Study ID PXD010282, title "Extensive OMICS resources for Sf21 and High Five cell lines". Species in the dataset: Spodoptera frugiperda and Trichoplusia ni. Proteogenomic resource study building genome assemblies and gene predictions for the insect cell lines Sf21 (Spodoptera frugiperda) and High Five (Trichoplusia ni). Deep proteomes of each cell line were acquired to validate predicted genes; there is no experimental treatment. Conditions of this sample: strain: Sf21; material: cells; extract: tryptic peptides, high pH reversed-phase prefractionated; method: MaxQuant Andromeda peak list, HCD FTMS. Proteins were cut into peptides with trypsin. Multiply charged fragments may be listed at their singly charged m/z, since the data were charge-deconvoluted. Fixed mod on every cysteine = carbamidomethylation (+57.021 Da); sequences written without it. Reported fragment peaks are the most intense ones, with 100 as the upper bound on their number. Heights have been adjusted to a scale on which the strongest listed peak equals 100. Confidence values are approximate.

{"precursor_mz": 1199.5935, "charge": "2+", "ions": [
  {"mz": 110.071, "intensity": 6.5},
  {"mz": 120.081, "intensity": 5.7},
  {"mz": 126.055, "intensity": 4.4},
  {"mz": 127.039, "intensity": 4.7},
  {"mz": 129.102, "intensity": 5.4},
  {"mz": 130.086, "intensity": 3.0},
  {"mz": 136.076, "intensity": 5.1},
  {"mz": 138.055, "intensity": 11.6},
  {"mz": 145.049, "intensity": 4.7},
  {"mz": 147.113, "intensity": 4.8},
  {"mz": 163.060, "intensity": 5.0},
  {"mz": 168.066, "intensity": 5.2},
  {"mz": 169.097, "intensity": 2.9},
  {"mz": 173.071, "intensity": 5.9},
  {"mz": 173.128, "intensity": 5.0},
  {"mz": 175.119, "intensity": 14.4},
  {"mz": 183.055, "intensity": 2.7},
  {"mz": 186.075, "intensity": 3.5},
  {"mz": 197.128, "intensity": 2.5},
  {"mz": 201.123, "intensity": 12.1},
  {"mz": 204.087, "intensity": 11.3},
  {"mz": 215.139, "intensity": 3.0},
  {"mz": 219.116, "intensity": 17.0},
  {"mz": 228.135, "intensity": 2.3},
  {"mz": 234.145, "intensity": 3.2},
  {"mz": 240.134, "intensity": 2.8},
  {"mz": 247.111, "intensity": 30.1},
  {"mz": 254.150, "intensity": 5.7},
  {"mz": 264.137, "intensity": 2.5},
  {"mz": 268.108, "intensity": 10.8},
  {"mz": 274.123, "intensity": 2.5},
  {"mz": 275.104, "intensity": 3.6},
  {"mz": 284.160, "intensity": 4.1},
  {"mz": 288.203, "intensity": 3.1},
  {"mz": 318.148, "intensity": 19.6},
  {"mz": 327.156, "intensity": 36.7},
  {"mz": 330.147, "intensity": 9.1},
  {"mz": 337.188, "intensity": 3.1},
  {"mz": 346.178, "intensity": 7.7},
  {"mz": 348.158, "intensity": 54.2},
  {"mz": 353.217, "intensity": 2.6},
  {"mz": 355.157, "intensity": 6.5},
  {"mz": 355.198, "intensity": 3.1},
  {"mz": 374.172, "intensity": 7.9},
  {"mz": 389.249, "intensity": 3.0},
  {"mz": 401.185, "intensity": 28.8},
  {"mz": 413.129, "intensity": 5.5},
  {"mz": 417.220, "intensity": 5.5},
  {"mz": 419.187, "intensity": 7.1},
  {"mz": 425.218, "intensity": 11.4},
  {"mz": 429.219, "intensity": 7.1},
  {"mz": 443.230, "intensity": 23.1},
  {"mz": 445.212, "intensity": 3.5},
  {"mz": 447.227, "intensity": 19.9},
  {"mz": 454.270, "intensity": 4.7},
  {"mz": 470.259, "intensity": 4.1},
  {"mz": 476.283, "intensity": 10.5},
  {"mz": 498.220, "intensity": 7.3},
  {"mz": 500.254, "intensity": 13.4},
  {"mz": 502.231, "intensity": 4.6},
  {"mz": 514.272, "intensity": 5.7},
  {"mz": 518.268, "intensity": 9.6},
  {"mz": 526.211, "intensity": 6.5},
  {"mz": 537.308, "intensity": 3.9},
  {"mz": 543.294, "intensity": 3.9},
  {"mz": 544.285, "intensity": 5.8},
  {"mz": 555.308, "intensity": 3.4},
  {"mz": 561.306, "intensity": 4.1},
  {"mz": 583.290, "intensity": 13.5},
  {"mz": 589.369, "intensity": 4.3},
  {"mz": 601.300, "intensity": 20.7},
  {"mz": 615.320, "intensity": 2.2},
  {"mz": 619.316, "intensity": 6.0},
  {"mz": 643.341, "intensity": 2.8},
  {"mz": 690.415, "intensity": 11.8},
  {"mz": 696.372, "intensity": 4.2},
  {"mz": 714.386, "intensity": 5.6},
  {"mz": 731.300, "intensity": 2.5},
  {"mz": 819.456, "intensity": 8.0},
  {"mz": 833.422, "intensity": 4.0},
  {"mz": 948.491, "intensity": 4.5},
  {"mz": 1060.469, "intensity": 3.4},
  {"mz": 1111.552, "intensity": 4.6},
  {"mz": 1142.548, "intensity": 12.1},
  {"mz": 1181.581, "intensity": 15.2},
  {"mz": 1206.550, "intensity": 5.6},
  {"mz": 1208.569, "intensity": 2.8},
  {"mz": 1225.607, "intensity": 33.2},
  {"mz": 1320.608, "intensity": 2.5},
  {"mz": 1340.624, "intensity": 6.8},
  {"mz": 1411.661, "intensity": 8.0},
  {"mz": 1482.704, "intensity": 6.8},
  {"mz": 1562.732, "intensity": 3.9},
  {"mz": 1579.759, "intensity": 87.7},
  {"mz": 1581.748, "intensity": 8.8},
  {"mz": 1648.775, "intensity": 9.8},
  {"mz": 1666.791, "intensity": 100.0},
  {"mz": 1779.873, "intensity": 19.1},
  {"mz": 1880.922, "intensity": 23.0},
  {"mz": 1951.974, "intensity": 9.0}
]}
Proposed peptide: TVM[+15.9949]VATISPAADNYEETLSTLR
Estimated probability: 0.99
Formula: C102H168N26O38S
Backbone bonds with an ion: 19 of 21
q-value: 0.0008
Ion assignments: 136.076 Y immonium; 169.097 internal PA; 173.128 a2; 175.119 y1; 197.128 internal TI-H2O; 201.123 b2; 215.139 internal TI; 219.116 internal VM[+15.9949]-CO; 240.134 internal PAA; 247.111 internal VM[+15.9949]; 284.160 b3-CH4SO; 288.203 y2; 318.148 internal M[+15.9949]VA; 330.147 b3-H2O; 346.178 internal VM[+15.9949]V; 348.158 b3; 389.249 y3; 417.220 internal VM[+15.9949]VA; 429.219 b4-H2O; 447.227 b4; 476.283 y4; 500.254 b5-H2O; 518.268 b5; 589.369 y5; 601.300 b6-H2O; 619.316 b6; 690.415 y6; 714.386 b7-H2O; 819.456 y7; 948.491 y8; 1111.552 y9; 1208.569 y10-NH3; 1225.607 y10; 1340.624 y11; 1411.661 y12; 1482.704 y13; 1648.775 y15-H2O; 1666.791 y15; 1779.873 y16; 1880.922 y17; 1951.974 y18